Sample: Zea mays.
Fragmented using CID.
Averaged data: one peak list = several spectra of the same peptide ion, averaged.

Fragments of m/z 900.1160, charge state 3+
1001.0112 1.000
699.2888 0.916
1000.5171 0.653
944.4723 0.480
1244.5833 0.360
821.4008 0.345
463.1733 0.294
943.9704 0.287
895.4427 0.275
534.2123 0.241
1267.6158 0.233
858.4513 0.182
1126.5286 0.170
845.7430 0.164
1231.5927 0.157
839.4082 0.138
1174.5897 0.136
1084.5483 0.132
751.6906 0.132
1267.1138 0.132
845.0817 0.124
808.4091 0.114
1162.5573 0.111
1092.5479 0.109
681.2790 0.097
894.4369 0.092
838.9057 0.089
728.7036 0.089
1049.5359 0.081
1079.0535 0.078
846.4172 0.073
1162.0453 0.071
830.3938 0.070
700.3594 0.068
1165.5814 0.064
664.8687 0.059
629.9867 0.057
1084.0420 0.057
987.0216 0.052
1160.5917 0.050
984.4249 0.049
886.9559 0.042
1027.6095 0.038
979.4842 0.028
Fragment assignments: 699.29 [y6], 984.42 [y9], 1244.58 [y23 2+], 1027.61 [b10], 808.41 [b15 2+], 943.97 [b18 2+], 1000.52 [b19 2+], 1092.55 [b21 2+], 1231.59 [b23 2+], 1267.11 [b24 2+], 681.28 [y6-H2O], 894.44 [parent-NH3 3+], 463.17 [int(PSYD)], 534.21 [int(PSYDA)], 944.47 [b18 2+ iso1], 1001.01 [b19 2+ iso1], 1267.62 [b24 2+ iso1]
Call: PLPAVLVLHSHYAGC[Carbamidomethyl]VGDLPSYDAF
Confidence: highly likely, 90%
Molecular formula: C125H184N30O35S; Calculated monoisotopic mass: 2697.3261 Da; Intensity explained: 64%; Order taken from the database: P1-L2, P3-S10, H11-C15, G17-D18, P20-S21, Y22-D23